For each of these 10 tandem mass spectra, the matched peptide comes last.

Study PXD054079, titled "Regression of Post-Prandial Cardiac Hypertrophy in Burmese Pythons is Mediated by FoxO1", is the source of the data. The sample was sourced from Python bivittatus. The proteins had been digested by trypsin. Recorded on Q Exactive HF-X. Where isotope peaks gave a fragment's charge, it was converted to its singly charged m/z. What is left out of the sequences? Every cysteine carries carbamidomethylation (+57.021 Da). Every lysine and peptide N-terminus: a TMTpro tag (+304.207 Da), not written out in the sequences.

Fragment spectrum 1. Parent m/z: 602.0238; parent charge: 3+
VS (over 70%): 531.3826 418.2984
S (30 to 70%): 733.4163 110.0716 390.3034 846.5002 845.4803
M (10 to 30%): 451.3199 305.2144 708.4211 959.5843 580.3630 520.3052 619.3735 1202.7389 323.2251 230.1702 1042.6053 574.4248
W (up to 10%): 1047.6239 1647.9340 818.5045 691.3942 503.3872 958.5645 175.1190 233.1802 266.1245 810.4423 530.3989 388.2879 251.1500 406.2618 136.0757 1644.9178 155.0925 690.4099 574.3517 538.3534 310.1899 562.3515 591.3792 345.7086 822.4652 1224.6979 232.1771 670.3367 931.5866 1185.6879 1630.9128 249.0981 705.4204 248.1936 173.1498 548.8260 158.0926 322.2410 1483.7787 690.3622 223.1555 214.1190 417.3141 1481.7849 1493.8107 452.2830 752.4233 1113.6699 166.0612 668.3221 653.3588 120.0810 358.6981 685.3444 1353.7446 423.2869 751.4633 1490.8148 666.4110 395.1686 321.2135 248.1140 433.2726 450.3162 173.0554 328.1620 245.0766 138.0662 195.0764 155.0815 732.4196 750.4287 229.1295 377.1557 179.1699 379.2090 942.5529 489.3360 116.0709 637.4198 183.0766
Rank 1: TNVNILHQEK
Estimated probability: 99%
Backbone bonds with an ion: 9 of 9 | Source protein: SURP and G-patch domain-containing protein 1 isoform X1 (SUGP1, A0A9F2QZC3)
Annotation: 451.3199 = y1 +K, 580.3630 = y2 +E, 708.4211 = y3 +Q, 845.4803 = y4 +H, 958.5645 = y5 +L, 1185.6879 = y7 +NI, 406.2618 = b1 +T, 520.3052 = b2 +N, 619.3735 = b3 +V, 733.4163 = b4 +N, 846.5002 = b5 +I, 959.5843 = b6 +L, 548.8260 = b7^2 +H, 1224.6979 = b8 +Q, 1353.7446 = b9 +E, 562.3515 = y2-18, 690.4099 = y3-18, 691.3942 = y3-17, 345.7086 = y3-18^2, 942.5529 = b6-17, 591.3792 = a3, 705.4204 = a4, 818.5045 = a5, 931.5866 = a6, 214.1190 = int. NV, 223.1555 = int. LH-28, 251.1500 = int. LH, 266.1245 = int. HQ, 328.1620 = int. NVN, 377.1557 = int. HQE-18, 379.2090 = int. LHQ, 395.1686 = int. HQE, 110.0716 = imm(H), 305.2144 = cleaved tag

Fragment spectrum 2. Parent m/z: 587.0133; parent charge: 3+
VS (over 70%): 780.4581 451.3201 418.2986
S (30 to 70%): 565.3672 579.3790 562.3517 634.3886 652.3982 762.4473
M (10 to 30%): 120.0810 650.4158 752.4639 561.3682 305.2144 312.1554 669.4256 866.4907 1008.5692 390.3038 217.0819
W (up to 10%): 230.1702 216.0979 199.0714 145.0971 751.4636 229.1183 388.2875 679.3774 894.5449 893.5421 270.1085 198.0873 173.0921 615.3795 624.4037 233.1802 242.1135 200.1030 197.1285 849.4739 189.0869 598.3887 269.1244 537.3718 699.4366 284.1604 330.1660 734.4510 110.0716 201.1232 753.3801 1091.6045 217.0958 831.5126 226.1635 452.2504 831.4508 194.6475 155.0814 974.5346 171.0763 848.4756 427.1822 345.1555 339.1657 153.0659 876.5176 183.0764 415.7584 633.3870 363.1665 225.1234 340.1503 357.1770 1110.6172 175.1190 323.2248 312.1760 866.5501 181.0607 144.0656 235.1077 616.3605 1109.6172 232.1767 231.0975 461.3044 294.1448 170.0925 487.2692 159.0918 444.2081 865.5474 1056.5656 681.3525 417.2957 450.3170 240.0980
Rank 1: IFSQIDTAQK
Estimated probability: 99%
Backbone bonds with an ion: 9 of 9 | Source protein: Dystrophin-like (LOC103062955, A0A9F5MVI1)
Annotation: 451.3201 = y1 +K, 226.1635 = y1^2, 579.3790 = y2 +Q, 650.4158 = y3 +A, 751.4636 = y4 +T, 866.4907 = y5 +D, 418.2986 = b1 +I, 565.3672 = b2 +F, 652.3982 = b3 +S, 780.4581 = b4 +Q, 893.5421 = b5 +I, 1008.5692 = b6 +D, 1109.6172 = b7 +T, 561.3682 = y2-18, 562.3517 = y2-17, 633.3870 = y3-17, 848.4756 = y5-18, 634.3886 = b3-18, 762.4473 = b4-18, 876.5176 = b5-17, 1091.6045 = b7-18, 390.3038 = a1, 537.3718 = a2, 624.4037 = a3, 752.4639 = a4, 865.5474 = a5, 145.0971 = int. TA-28, 155.0814 = int. TA-18, 173.0921 = int. TA, 189.0869 = int. DT-28, 198.0873 = int. SQ-18, 199.0714 = int. DT-18, 200.1030 = int. AQ, 201.1232 = int. ID-28, 216.0979 = int. SQ, 217.0819 = int. DT, 217.0958 = int. FS-18, 229.1183 = int. ID, 235.1077 = int. FS, 312.1554 = int. IDT-18, 330.1660 = int. IDT, 345.1555 = int. FSQ-18, 357.1770 = int. QID, 363.1665 = int. FSQ, 444.2081 = int. SQID, 120.0810 = imm(F), 305.2144 = cleaved tag, 894.5449 = b5 iso1, 1110.6172 = b7 iso1

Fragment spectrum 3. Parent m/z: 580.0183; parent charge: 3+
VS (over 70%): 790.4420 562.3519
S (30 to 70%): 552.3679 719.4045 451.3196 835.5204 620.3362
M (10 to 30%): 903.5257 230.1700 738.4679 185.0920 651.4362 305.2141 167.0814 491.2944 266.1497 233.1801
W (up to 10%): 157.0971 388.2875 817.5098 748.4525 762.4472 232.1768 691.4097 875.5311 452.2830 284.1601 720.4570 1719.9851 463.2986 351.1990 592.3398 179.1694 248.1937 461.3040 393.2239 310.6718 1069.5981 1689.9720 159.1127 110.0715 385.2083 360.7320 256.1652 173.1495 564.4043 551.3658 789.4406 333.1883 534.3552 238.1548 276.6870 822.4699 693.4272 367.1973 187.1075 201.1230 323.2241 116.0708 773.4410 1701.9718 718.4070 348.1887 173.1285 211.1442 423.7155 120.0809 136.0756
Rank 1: WEVALPSVTK
Estimated probability: 99%
Backbone bonds with an ion: 9 of 9 | Source protein: Intercellular adhesion molecule 3-like (LOC103056107, A0A9F2WFR3)
Annotation: 451.3196 = y1 +K, 552.3679 = y2 +T, 276.6870 = y2^2, 651.4362 = y3 +V, 738.4679 = y4 +S, 835.5204 = y5 +P, 491.2944 = b1 +W, 620.3362 = b2 +E, 719.4045 = b3 +V, 790.4420 = b4 +A, 903.5257 = b5 +L, 534.3552 = y2-18, 720.4570 = y4-18, 360.7320 = y4-18^2, 817.5098 = y5-18, 1069.5981 = b7-18, 463.2986 = a1, 592.3398 = a2, 691.4097 = a3, 762.4472 = a4, 875.5311 = a5, 157.0971 = int. PS-28, 159.1127 = int. SV-28, 167.0814 = int. PS-18, 173.1285 = int. VT-28, 185.0920 = int. PS, 187.1075 = int. SV, 201.1230 = int. VT, 211.1442 = int. LP, 266.1497 = int. PSV-18, 284.1601 = int. PSV, 385.2083 = int. PSVT, 305.2141 = cleaved tag

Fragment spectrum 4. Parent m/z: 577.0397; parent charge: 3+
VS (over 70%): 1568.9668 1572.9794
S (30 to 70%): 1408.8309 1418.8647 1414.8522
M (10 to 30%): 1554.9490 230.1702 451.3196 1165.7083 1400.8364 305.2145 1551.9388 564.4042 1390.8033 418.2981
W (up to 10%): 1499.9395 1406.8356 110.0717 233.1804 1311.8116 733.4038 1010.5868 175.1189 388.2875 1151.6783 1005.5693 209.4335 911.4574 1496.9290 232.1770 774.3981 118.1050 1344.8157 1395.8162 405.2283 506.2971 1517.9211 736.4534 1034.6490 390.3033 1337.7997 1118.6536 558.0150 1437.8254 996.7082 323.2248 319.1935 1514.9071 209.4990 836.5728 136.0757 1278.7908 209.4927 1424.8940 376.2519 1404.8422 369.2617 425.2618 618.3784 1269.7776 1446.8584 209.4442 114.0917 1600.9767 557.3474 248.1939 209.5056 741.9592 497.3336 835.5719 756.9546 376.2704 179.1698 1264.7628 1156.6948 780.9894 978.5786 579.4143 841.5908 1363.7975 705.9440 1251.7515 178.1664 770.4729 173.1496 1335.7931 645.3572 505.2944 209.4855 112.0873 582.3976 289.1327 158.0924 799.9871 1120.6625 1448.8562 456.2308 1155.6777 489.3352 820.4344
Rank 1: IAEDKIK
Estimated probability: 90%
Backbone bonds with an ion: 6 of 6 | Source protein: Prefoldin subunit 1 (PFDN1, A0A9F2QYW2)
Annotation: 451.3196 = y1 +K, 564.4042 = y2 +I, 996.7082 = y3 +K, 1311.8116 = y6 +AED, 418.2981 = b1 +I, 489.3352 = b2 +A, 618.3784 = b3 +E, 733.4038 = b4 +D, 1165.7083 = b5 +K, 1278.7908 = b6 +I, 390.3033 = a1, 305.2145 = cleaved tag

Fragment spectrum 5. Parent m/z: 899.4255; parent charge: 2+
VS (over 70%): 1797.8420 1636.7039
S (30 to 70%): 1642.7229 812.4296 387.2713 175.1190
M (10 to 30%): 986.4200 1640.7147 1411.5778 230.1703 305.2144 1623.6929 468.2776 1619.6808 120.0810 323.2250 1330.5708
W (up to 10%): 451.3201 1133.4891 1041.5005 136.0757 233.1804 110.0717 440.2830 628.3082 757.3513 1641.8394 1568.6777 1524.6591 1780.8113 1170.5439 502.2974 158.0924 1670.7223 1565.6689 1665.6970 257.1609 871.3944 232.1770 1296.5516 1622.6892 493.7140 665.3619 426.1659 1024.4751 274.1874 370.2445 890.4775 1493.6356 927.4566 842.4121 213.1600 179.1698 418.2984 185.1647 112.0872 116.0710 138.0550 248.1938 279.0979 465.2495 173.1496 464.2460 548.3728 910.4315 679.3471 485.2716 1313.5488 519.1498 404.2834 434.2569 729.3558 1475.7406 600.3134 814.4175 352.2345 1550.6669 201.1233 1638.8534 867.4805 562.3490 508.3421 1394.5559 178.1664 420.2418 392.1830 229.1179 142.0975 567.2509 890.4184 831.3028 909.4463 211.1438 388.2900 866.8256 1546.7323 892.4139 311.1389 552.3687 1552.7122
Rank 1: YCENDFYDLVR
Estimated probability: 99%
Backbone bonds with an ion: 10 of 10 | Source protein: phenylalanine--tRNA ligase (LOC103050734, A0A9F2WCN6)
Annotation: 175.1190 = y1 +R, 274.1874 = y2 +V, 387.2713 = y3 +L, 502.2974 = y4 +D, 665.3619 = y5 +Y, 812.4296 = y6 +F, 927.4566 = y7 +D, 1041.5005 = y8 +N, 1170.5439 = y9 +E, 1330.5708 = y10 +C, 468.2776 = b1 +Y, 628.3082 = b2 +C, 757.3513 = b3 +E, 871.3944 = b4 +N, 986.4200 = b5 +D, 1133.4891 = b6 +F, 1296.5516 = b7 +Y, 1411.5778 = b8 +D, 1524.6591 = b9 +L, 158.0924 = y1-17, 257.1609 = y2-17, 370.2445 = y3-17, 485.2716 = y4-17, 909.4463 = y7-18, 910.4315 = y7-17, 1024.4751 = y8-17, 1313.5488 = y10-17, 1394.5559 = b8-17, 440.2830 = a1, 600.3134 = a2, 729.3558 = a3, 890.4184 = parent-18^2, 1797.8420 = parent, 392.1830 = int. YDL, 426.1659 = int. DFY, 519.1498 = int. CEND, 112.0872 = imm(R-17), 120.0810 = imm(F), 136.0757 = imm(Y), 305.2144 = cleaved tag

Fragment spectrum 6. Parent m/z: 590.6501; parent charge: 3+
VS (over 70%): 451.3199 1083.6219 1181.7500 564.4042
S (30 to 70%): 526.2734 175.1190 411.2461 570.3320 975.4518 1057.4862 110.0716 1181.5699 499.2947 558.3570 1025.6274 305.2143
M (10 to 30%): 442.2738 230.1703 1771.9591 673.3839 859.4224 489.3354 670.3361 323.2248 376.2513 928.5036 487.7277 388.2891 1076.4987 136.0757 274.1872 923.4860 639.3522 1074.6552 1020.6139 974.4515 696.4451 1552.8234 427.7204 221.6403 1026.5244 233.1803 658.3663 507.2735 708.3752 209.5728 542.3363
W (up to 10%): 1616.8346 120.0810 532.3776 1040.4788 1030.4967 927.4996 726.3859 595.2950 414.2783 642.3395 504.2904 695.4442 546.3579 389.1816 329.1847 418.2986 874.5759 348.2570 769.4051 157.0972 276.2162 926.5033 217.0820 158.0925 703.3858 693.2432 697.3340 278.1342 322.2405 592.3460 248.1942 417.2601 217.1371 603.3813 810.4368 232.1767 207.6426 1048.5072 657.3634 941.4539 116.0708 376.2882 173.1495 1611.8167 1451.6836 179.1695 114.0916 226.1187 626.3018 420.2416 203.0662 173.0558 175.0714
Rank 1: HGASSDDTMLK
Estimated probability: 99%
Backbone bonds with an ion: 9 of 10 | Source protein: Ubiquitin carboxyl-terminal hydrolase (UCHL1, A0A9F5MSV6)
Annotation: 451.3199 = y1 +K, 564.4042 = y2 +L, 695.4442 = y3 +M, 442.2738 = b1 +H, 221.6403 = b1^2, 499.2947 = b2 +G, 570.3320 = b3 +A, 657.3634 = b4 +S, 329.1847 = b4^2, 859.4224 = b6 +SD, 974.4515 = b7 +D, 487.7277 = b7^2, 639.3522 = b4-18, 726.3859 = b5-18, 1057.4862 = b8-18, 414.2783 = a1, 542.3363 = a3, 110.0716 = imm(H), 305.2143 = cleaved tag

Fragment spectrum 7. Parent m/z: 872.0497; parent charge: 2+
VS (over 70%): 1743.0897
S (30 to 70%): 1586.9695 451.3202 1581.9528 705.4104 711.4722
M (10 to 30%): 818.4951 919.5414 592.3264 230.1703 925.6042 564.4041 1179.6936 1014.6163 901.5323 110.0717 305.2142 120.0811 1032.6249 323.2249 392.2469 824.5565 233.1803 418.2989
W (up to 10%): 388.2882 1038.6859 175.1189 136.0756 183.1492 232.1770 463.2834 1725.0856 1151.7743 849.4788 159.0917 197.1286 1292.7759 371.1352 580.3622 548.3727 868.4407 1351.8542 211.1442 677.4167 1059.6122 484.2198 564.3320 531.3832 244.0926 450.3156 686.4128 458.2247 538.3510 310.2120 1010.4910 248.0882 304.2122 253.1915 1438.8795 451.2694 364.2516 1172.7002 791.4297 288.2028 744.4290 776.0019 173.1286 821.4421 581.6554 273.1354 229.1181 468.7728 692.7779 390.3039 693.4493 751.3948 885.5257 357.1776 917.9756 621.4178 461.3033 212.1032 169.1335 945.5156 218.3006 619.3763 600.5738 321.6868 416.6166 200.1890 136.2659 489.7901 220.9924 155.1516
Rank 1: SAELLTIFLK
Estimated probability: 99%
Backbone bonds with an ion: 9 of 9 | Source protein: Protein furry homolog-like isoform X2 (FRYL, A0A9F5MW85)
Annotation: 451.3202 = y1 +K, 564.4041 = y2 +L, 711.4722 = y3 +F, 824.5565 = y4 +I, 925.6042 = y5 +T, 1038.6859 = y6 +L, 1151.7743 = y7 +L, 1351.8542 = y9 +AE, 392.2469 = b1 +S, 463.2834 = b2 +A, 592.3264 = b3 +E, 705.4104 = b4 +L, 818.4951 = b5 +L, 919.5414 = b6 +T, 1032.6249 = b7 +I, 1179.6936 = b8 +F, 1292.7759 = b9 +L, 901.5323 = b6-18, 1014.6163 = b7-18, 364.2516 = a1, 564.3320 = a3, 677.4167 = a4, 1743.0897 = parent, 120.0811 = imm(F), 305.2142 = cleaved tag

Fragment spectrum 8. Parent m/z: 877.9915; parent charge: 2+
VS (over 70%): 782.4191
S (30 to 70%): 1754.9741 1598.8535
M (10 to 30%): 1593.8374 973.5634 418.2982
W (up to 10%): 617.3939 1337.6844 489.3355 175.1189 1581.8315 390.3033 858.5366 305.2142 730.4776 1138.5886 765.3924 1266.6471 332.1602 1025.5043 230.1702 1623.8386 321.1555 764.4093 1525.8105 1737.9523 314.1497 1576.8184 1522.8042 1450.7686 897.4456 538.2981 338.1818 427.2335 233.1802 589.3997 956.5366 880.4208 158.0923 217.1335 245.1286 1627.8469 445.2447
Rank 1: LAQLQDPFSLYR
Estimated probability: 99%
Backbone bonds with an ion: 9 of 11 | Source protein: Succinate dehydrogenase [ubiquinone] iron-sulfur subunit, mitochondrial (SDHB, A0A9F2R9W7)
Annotation: 175.1189 = y1 +R, 338.1818 = y2 +Y, 538.2981 = y4 +SL, 782.4191 = y6 +PF, 897.4456 = y7 +D, 1025.5043 = y8 +Q, 1138.5886 = y9 +L, 1266.6471 = y10 +Q, 1337.6844 = y11 +A, 418.2982 = b1 +L, 489.3355 = b2 +A, 617.3939 = b3 +Q, 730.4776 = b4 +L, 858.5366 = b5 +Q, 973.5634 = b6 +D, 158.0923 = y1-17, 321.1555 = y2-17, 764.4093 = y6-18, 765.3924 = y6-17, 880.4208 = y7-17, 956.5366 = b6-17, 390.3033 = a1, 589.3997 = a3, 1754.9741 = parent, 217.1335 = int. PF-28, 245.1286 = int. PF, 314.1497 = int. PFS-18, 332.1602 = int. PFS, 445.2447 = int. PFSL, 305.2142 = cleaved tag

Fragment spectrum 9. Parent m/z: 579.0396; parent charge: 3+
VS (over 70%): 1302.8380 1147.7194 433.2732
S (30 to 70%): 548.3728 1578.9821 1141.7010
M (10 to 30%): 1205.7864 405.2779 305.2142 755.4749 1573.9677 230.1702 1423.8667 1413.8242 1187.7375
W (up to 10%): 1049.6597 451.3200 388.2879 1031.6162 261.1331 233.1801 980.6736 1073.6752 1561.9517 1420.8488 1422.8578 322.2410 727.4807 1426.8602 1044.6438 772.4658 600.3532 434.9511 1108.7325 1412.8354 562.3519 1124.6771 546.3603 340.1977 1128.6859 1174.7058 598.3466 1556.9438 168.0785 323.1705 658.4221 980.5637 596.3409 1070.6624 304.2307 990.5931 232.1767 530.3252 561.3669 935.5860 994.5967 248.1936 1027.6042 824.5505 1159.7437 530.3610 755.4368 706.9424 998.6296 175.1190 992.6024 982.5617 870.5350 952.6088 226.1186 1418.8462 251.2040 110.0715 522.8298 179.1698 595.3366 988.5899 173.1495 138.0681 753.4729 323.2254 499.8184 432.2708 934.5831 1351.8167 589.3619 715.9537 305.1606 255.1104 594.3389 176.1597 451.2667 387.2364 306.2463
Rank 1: QPPQKPK
Estimated probability: 99%
Backbone bonds with an ion: 6 of 6
Annotation: 451.3200 = y1 +K, 548.3728 = y2 +P, 980.6736 = y3 +K, 1108.7325 = y4 +Q, 1205.7864 = y5 +P, 1302.8380 = y6 +P, 434.9511 = y6^3, 433.2732 = b1 +Q, 530.3252 = b2 +P, 755.4368 = b4 +PQ, 1187.7375 = b5 +K, 530.3610 = y2-18, 546.3603 = y4-17^2, 405.2779 = a1, 1159.7437 = a5, 323.1705 = int. PPQ, 658.4221 = int. PQK, 755.4749 = int. PPQK, 305.2142 = cleaved tag

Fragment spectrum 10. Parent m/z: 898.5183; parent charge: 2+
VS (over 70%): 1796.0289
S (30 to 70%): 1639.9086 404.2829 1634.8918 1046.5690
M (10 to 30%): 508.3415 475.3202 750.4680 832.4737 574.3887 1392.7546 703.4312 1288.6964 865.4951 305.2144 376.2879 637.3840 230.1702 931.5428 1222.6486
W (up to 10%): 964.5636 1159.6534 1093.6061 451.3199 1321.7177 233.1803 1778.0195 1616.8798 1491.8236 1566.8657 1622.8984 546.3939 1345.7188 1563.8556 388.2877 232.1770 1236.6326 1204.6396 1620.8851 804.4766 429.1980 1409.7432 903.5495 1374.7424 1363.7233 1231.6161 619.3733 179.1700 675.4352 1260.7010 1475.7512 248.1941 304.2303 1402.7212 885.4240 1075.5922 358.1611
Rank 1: VAVEEVDLEGK
Estimated probability: 99%
Backbone bonds with an ion: 10 of 10 | Source protein: LOW QUALITY PROTEIN: lamin-A (LOC103057051, A0A9F5INU0)
Annotation: 451.3199 = y1 +K, 508.3415 = y2 +G, 637.3840 = y3 +E, 750.4680 = y4 +L, 865.4951 = y5 +D, 964.5636 = y6 +V, 1093.6061 = y7 +E, 1222.6486 = y8 +E, 1321.7177 = y9 +V, 1392.7546 = y10 +A, 404.2829 = b1 +V, 475.3202 = b2 +A, 574.3887 = b3 +V, 703.4312 = b4 +E, 832.4737 = b5 +E, 931.5428 = b6 +V, 1046.5690 = b7 +D, 1159.6534 = b8 +L, 1288.6964 = b9 +E, 1345.7188 = b10 +G, 619.3733 = y3-18, 1075.5922 = y7-18, 1204.6396 = y8-18, 1374.7424 = y10-18, 376.2879 = a1, 546.3939 = a3, 675.4352 = a4, 804.4766 = a5, 903.5495 = a6, 1260.7010 = a9, 1796.0289 = parent, 358.1611 = int. VEE, 429.1980 = int. AVEE, 305.2144 = cleaved tag